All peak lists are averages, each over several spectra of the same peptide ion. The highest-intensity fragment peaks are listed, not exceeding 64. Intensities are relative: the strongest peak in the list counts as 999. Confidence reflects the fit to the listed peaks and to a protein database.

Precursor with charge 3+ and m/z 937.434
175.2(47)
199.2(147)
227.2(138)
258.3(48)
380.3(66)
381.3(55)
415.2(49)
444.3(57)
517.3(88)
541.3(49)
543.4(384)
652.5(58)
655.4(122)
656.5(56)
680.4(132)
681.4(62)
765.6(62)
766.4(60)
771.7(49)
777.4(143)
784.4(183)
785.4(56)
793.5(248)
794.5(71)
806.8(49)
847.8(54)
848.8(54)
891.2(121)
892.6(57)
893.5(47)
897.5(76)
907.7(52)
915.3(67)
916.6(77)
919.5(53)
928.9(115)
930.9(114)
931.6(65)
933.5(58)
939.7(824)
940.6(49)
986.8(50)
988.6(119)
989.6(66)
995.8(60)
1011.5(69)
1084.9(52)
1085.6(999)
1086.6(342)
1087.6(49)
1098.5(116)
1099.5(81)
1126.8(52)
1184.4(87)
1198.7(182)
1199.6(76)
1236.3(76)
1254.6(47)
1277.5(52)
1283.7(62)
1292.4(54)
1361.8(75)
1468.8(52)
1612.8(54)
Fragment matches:
175.2  y1
258.3  b3
541.3  b6-H2O
543.4  y10++
680.4  y6
777.4  y7
891.2  y16++
933.5  b9
939.7  y17++
988.6  y9
989.6  y9 iso1
1085.6  y10
1086.6  y10 iso1
1126.8  y20++
1184.4  y21++
1198.7  y11 or b12
1361.8  y12
Ranked matches:
* SGLGEDTC[Carbamidomethyl]LPPANHYIPPNPSMEASR (secure, 99%)
Elemental formula: C119H184N34O41S2
Matched intensity: 52%
Order taken from the database: S1-L3, G4-E5, T7-L9, P11-H14, Y15-I16, P18-N19, S21-S25

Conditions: The origin of the sample is Zea mays. Peptide fragmentation: HCD. Fragment masses are of low resolution, good to about 0.5 m/z.